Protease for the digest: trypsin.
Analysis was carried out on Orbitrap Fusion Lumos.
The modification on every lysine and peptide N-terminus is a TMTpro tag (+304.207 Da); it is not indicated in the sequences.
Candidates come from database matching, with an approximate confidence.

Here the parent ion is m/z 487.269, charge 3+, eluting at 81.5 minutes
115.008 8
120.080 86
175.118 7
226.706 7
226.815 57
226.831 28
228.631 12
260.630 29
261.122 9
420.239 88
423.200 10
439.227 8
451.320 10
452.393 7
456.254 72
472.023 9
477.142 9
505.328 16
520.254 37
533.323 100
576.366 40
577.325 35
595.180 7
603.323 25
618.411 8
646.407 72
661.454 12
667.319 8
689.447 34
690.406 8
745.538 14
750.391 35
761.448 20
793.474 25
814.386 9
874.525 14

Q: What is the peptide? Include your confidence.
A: DIIFFPTM[Oxidation]R
How sure: very high
Other candidates: none in contention

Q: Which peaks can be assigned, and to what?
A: [(533.323, "b2"), (420.239, "b1"), (120.080, "Imm-F"), (456.254, "y4-CH4SO"), (646.407, "b3"), (520.254, "y4"), (750.391, "y6-CH4SO"), (260.630, "y4^2"), (793.474, "b4"), (603.323, "y5-CH4SO"), (505.328, "a2"), (228.631, "y4-CH4SO^2"), (423.200, "y3"), (814.386, "y6"), (618.411, "a3"), (667.319, "y5"), (175.118, "y1")]

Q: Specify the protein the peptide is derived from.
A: Lysine--tRNA ligase (lysS, Q6MKP9), residues 493 to 501.

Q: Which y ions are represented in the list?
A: y1, y3, y4, y5 and y6.